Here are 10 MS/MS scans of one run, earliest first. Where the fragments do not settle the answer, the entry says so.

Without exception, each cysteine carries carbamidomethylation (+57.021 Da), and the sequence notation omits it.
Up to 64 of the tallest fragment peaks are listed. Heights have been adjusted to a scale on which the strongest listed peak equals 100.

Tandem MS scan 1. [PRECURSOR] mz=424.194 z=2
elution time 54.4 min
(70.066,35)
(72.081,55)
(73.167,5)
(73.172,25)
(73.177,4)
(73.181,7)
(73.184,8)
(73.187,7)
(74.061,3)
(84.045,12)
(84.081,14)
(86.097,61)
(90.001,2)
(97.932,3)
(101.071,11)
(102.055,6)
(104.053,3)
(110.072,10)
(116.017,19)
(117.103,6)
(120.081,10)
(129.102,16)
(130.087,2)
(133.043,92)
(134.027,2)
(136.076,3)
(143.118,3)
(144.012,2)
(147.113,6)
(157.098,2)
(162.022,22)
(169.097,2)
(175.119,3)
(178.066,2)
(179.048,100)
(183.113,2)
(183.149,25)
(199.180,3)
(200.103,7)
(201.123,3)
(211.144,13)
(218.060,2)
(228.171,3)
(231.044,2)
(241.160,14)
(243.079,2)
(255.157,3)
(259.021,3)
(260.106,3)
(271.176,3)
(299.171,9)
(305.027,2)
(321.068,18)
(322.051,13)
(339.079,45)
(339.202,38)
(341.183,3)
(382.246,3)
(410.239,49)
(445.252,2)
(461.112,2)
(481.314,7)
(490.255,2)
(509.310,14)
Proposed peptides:
1) PIQAVCC	very likely, 95%
Cleavage: one end was not made by the enzyme
Order not shown by the fragments: P1-I2
Assignments: 179.048 [y1] | 339.079 [y2] | 211.144 [b2] | 339.202 [b3] | 410.239 [b4] | 509.310 [b5] | 321.068 [y2-H2O] | 183.149 [a2] | 382.246 [a4] | 481.314 [a5] | 200.103 [internal QA] | 260.106 [internal VC] | 299.171 [internal QAV] | 70.066 [imm(P)] | 72.081 [imm(V)] | 84.045 [imm(Q-NH3)] | 86.097 [imm(L/I)] | 101.071 [imm(Q)] | 133.043 [imm(C(cam))]

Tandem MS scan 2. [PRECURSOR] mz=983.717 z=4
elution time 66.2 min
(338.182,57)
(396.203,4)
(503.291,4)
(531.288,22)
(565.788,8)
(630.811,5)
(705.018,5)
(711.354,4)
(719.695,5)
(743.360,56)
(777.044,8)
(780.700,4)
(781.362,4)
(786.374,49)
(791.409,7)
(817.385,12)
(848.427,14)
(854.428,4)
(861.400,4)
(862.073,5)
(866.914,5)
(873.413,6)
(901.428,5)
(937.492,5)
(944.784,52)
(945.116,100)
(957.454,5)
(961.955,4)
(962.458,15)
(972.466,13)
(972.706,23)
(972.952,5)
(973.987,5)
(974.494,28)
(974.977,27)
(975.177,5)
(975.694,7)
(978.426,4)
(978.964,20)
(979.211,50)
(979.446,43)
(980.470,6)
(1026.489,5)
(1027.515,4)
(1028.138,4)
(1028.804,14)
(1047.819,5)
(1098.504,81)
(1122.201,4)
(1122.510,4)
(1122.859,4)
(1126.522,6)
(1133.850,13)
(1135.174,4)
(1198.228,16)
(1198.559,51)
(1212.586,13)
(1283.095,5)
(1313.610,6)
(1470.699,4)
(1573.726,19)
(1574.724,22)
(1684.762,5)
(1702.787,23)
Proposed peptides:
1) SSISRPPEEDLHPERPREDEPYTSYNGPQVEYR selected as M+2	very likely, 90%
Order not shown by the fragments: S1-R5, P6-E8, E9-D10, L11-H12, P13-E14, R15-E18, P21-Y22, T23-Y25, P28-Q29, V30-E31, Y32-R33
Assignments: 338.182 [y2] | 791.409 [y6] | 396.203 [y6^2+] | 848.427 [y7] | 962.458 [y8] | 1313.610 [y11] | 1573.726 [y13] | 1702.787 [y14] | 861.400 [y21^3+] | 944.784 [y23^3+] | 1133.850 [y28^3+] | 531.288 [b5] | 854.428 [b8] | 1098.504 [b10] | 1574.724 [b14] | 705.018 [b18^3+] | 743.360 [b19^3+] | 786.374 [b20^3+] | 1028.138 [b26^3+] | 1122.201 [b29^3+] | 1198.228 [b31^3+] | 1684.762 [y14-H2O] | 1283.095 [y21-NH3^2+] | 503.291 [a5] | 978.964 [parent-NH3^4+] | 945.116 [y23^3+ 13C] | 979.211 [parent-NH3^4+ 13C] | 1198.559 [b31^3+ 13C]

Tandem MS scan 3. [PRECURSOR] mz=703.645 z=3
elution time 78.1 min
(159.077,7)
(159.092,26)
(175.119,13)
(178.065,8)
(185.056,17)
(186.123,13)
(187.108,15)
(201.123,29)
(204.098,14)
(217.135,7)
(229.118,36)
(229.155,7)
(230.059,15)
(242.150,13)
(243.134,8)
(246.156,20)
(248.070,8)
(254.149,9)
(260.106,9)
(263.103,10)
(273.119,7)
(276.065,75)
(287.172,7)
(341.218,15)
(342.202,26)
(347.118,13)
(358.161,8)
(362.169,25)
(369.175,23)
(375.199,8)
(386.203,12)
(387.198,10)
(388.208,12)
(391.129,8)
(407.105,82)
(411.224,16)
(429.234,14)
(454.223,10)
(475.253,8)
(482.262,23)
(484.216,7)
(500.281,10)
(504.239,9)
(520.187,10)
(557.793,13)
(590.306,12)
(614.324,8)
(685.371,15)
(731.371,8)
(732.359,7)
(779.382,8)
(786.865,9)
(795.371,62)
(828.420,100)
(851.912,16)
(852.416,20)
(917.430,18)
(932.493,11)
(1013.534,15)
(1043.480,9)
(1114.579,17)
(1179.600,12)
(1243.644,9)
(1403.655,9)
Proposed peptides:
1) CDMLWCETGKPNIEEAR	near certain, 99%
Cleavage: one end was not made by the enzyme
Order not shown by the fragments: C1-D2, C6-E7, G9-K10, N12-I13
Assignments: 175.119 [y1] | 246.156 [y2] | 375.199 [y3] | 504.239 [y4] | 731.371 [y6] | 828.420 [y7] | 1013.534 [y9] | 1114.579 [y10] | 557.793 [y10^2+] | 1403.655 [y12] | 795.371 [y13^2+] | 851.912 [y14^2+] | 917.430 [y15^2+] | 276.065 [b2] | 407.105 [b3] | 520.187 [b4] | 786.865 [y13-NH3^2+] | 248.070 [a2] | 159.077 [internal TG] | 186.123 [internal GK] | 243.134 [internal IE] | 287.172 [internal TGK] | 347.118 [internal WC] | 391.129 [internal CET] | 159.092 [imm(W)] | 852.416 [y14^2+ 13C]

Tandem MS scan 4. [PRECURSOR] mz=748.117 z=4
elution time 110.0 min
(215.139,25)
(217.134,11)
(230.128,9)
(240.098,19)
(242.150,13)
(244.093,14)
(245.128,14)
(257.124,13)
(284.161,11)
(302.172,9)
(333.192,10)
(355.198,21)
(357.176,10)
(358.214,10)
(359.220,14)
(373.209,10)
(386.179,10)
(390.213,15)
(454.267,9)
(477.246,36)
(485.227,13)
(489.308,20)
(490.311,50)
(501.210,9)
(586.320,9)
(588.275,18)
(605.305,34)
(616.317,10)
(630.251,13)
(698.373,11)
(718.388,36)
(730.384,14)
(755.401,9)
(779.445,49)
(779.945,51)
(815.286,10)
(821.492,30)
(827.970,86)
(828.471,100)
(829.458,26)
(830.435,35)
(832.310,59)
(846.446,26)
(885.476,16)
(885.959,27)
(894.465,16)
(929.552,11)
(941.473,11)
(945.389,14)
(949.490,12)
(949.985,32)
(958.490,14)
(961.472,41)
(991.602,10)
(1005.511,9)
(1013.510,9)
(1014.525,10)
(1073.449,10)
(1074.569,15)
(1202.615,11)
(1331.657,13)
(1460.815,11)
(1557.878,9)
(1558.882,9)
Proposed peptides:
1) WAQDESDLQQQSLKEQLDQLQSGWK selected as M+1	near certain, 99%
Order not shown by the fragments: W1-Q3, S6-D7, S12-L13, W24-K25
Assignments: 333.192 [y2] | 390.213 [y3] | 477.246 [y4] | 605.305 [y5] | 718.388 [y6] | 846.446 [y7] | 961.472 [y8] | 1074.569 [y9] | 1202.615 [y10] | 1331.657 [y11] | 730.384 [y12^2+] | 830.435 [y14^2+] | 894.465 [y15^2+] | 958.490 [y16^2+] | 386.179 [b3] | 501.210 [b4] | 630.251 [b5] | 832.310 [b7] | 945.389 [b8] | 1073.449 [b9] | 588.275 [y5-NH3] | 885.959 [y15-NH3^2+] | 949.490 [y16-H2O^2+] | 949.985 [y16-NH3^2+] | 1013.510 [y17-H2O^2+] | 815.286 [b7-NH3] | 230.128 [a2] | 242.150 [internal LQ] | 244.093 [internal QD] | 257.124 [internal QQ] | 357.176 [internal DLQ]

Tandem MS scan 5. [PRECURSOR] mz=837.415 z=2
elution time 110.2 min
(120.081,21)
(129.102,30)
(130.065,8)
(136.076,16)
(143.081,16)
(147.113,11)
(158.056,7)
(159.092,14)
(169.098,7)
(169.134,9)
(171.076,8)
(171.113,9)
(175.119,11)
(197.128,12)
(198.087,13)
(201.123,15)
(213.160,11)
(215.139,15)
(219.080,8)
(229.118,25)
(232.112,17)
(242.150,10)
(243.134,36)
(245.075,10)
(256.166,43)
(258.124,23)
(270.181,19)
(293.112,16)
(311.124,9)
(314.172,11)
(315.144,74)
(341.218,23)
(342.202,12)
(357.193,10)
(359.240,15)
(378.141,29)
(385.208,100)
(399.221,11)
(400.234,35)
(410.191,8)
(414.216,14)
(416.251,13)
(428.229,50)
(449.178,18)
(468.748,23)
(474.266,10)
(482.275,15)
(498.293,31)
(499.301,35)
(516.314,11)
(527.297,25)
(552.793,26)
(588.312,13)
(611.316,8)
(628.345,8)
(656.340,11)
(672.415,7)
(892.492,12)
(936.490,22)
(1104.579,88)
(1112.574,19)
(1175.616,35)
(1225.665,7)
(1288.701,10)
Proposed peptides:
1) [Carbamyl]-NYGALGYGYGVGAGALK	toss-up, 40%
Assignments: 147.113 [y1] | 516.314 [y6] | 892.492 [y10] | 1112.574 [y12] | 1225.665 [y13] | 158.056 [b1] | 378.141 [b3] | 449.178 [b4] | 129.102 [y1-H2O] | 136.076 [imm(Y)]

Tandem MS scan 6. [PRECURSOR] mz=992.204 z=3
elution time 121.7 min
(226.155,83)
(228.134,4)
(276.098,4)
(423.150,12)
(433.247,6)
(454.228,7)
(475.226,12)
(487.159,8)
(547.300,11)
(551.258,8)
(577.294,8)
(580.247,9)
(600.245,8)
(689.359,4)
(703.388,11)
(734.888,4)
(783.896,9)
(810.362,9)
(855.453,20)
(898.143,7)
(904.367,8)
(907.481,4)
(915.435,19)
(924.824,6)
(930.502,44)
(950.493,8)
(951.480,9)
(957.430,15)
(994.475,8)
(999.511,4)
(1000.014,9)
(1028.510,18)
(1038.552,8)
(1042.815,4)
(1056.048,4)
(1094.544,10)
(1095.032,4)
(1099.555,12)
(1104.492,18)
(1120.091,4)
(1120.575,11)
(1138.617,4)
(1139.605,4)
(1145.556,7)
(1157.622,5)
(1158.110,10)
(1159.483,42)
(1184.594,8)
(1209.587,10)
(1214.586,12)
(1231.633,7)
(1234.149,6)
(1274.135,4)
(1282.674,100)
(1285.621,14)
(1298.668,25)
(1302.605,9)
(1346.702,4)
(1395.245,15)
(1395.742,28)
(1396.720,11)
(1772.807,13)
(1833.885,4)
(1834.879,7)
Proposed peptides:
1) AIPKPVEQIVSVEDRYELFVEQSVAK selected as M+1	very likely, 90%
Order not shown by the fragments: A1-I2, V10-D14, R15-L18, F19-K26
Assignments: 907.481 [y8] | 734.888 [y12^2+] | 999.511 [y17^2+] | 1056.048 [y18^2+] | 1120.091 [y19^2+] | 1184.594 [y20^2+] | 1234.149 [y21^2+] | 1282.674 [y22^2+] | 1346.702 [y23^2+] | 898.143 [y23^3+] | 1395.245 [y24^2+] | 783.896 [y13-NH3^2+] | 1274.135 [y22-NH3^2+] | 454.228 [internal PVEQ] | 1000.014 [y17^2+ 13C] | 1395.742 [y24^2+ 13C]

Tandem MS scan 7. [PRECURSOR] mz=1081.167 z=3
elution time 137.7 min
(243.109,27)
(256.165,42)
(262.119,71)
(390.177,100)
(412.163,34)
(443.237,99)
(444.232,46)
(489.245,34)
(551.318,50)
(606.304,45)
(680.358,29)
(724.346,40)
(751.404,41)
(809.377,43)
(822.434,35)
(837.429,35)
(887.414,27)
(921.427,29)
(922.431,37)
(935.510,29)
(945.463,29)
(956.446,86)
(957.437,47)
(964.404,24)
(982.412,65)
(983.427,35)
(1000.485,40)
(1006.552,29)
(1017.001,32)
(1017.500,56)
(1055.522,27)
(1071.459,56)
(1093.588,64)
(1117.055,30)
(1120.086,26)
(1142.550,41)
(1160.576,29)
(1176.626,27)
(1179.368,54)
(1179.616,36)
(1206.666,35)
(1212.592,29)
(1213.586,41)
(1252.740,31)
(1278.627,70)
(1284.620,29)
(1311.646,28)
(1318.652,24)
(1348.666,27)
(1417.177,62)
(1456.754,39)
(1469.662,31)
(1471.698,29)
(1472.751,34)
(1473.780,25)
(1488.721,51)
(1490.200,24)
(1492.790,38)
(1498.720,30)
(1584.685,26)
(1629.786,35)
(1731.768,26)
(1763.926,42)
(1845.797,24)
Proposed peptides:
1) FGYTDDPSVPDDSITPTFAASVFYVENER selected as M+2	very likely, 90%
Order not shown by the fragments: F1-V9, P10-T15, P16-F18, Y24-R29
Assignments: 809.377 [y6] | 956.446 [y7] | 1055.522 [y8] | 1142.550 [y9] | 1213.586 [y10] | 1284.620 [y11] | 1629.786 [y14] | 982.412 [b9] | 964.404 [b9-H2O]

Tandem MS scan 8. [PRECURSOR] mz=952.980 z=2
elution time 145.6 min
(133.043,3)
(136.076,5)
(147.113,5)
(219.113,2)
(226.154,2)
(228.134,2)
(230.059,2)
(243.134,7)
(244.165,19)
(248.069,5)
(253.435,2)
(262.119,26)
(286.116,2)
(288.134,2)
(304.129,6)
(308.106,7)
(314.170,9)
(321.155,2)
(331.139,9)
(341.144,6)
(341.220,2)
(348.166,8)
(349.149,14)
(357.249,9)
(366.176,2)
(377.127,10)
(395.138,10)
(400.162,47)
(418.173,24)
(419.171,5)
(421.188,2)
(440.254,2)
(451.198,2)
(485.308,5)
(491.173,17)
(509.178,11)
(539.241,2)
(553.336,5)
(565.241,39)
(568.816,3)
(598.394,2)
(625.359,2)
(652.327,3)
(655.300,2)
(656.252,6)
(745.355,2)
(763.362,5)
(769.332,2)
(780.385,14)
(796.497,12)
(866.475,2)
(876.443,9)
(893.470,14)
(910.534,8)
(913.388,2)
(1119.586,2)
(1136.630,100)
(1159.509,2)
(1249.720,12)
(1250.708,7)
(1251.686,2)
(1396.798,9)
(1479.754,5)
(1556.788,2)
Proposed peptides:
1) [Carbamyl]-AFSCFLPENPTLQLPK	very likely, 90%
Order not shown by the fragments: A1-F2, P7-E8, P10-T11
Assignments: 147.113 [y1] | 244.165 [y2] | 357.249 [y3] | 485.308 [y4] | 598.394 [y5] | 796.497 [y7] | 910.534 [y8] | 1136.630 [y10] | 568.816 [y10^2+] | 1249.720 [y11] | 625.359 [y11^2+] | 1396.798 [y12] | 1556.788 [y13] | 262.119 [b2] | 349.149 [b3] | 509.178 [b4] | 656.252 [b5] | 769.332 [b6] | 226.154 [y2-H2O] | 1119.586 [y10-NH3] | 331.139 [b3-H2O] | 491.173 [b4-H2O] | 321.155 [a3] | 230.059 [internal SC-H2O] | 248.069 [internal SC] | 308.106 [internal CF] | 341.144 [internal PEN] | 377.127 [internal FSC-H2O] | 395.138 [internal FSC] | 421.188 [internal CFL] | 539.241 [internal PENPT] | 553.336 [internal PTLQL] | 652.327 [internal PENPTL] | 133.043 [imm(C(cam))]

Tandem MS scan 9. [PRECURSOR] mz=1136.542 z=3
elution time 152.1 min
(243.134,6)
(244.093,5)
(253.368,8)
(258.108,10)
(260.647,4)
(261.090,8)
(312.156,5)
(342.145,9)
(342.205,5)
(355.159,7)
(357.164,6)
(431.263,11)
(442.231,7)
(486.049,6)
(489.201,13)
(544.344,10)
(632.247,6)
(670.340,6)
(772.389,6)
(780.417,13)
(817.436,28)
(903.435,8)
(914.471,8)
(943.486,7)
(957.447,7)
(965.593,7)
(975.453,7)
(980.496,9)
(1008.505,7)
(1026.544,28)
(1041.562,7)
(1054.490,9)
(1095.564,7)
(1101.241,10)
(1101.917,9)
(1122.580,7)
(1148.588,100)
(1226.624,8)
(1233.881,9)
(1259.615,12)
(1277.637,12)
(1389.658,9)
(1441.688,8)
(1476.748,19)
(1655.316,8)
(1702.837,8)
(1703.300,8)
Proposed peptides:
1) EVMEPMQQVMNEAEGILAQEPAYGTDIGQVK selected as M+2	very likely, 85%
Order not shown by the fragments: E1-E4, P5-L17, A18-Q19, P21-A22, G24-D26, G28-K31
Assignments: 431.263 [y4] | 544.344 [y5] | 817.436 [y8] | 980.496 [y9] | 1148.588 [y11] | 1277.637 [y12] | 1476.748 [y14] | 489.201 [b4] | 1259.615 [y12-H2O] | 342.145 [b3-H2O] | 1054.490 [b9-H2O] | 1703.300 [parent^2+] | 244.093 [internal NE] | 258.108 [internal QE] | 261.090 [internal ME] | 355.159 [internal QEP] | 442.231 [internal LAQE]

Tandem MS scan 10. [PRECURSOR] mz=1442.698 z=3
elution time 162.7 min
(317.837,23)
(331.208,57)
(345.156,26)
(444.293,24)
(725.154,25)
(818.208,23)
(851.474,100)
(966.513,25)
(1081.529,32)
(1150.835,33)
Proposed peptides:
1) LALYTVCGGIDPEGCLPVMIDVGTNNEELLDDPFYIGVR selected as M+1	toss-up, 40%
2) LALYTVCGGIDPEGCLPVMIDVGTNN[Deamidated]EELLDDPFYIGVR	long shot, 10%
3) LALYTVCGGIDPEGCLPVMIDVGTN[Deamidated]NEELLDDPFYIGVR	long shot, 10%
The 1 Da shift has two readings: isotope or deamidation.
Assignments (top candidate): 331.208 [y3] | 444.293 [y4] | 851.474 [y7] | 966.513 [y8] | 1081.529 [y9]

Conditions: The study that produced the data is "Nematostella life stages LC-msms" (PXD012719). The analysed material came from Nematostella vectensis. The sample was digested using trypsin. Acquisition: HCD on Q Exactive.